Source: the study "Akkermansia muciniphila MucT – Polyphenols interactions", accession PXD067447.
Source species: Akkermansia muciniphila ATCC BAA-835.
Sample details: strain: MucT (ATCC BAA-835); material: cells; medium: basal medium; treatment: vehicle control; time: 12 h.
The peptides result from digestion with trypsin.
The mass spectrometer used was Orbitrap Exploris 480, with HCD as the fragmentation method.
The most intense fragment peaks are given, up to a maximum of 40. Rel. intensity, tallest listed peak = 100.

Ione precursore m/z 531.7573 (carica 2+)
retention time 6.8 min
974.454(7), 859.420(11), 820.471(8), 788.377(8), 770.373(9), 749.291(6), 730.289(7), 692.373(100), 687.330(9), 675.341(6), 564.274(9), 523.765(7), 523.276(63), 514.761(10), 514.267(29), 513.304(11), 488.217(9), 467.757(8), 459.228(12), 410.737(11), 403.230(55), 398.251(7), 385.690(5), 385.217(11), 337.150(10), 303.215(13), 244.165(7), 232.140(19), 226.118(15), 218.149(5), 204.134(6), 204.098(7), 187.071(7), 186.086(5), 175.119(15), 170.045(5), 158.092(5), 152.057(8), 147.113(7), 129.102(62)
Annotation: no assignments
Peptide call: unidentified
Observed mass: 1061.500 Da